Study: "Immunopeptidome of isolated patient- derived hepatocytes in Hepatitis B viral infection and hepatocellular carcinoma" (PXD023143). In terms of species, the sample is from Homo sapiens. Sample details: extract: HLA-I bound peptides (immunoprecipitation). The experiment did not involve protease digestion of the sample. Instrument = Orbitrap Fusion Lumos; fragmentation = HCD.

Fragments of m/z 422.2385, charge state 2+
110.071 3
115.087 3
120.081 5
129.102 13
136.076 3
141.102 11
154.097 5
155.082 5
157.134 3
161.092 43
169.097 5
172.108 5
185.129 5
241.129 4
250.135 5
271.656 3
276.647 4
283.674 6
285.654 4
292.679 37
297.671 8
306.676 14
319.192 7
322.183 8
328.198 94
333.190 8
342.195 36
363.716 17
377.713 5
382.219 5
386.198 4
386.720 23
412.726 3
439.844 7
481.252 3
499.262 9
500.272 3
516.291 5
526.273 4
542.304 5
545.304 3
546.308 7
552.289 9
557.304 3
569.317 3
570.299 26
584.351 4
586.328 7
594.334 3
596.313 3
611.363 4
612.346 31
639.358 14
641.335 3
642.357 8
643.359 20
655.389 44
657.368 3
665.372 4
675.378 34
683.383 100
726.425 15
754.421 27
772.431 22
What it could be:
1) APGRSTLAA (confidence 99%)
Mods: none | Elemental formula: C35H62N12O12 | Matched intensity: 58% | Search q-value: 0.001 | Protein's organism: Homo sapiens
Labelled peaks: a2 at 141.102, int PG at 155.082, int LA-CO at 157.134, y2 at 161.092, b2 at 169.097, int LA at 185.129, b6-H2O^2 at 276.647, b6^2 at 285.654, b7-H2O^2 at 333.190, b7^2 at 342.195, b8^2 at 377.713, b4 at 382.219, y8^2 at 386.720, int PGRST at 499.262, a6 at 542.304, b6-H2O at 552.289, b6 at 570.299, int PGRSTL at 612.346, a7 at 655.389, y7-H2O at 657.368, b7-H2O at 665.372, y7 at 675.378, b7 at 683.383, a8 at 726.425, b8 at 754.421, y8 at 772.431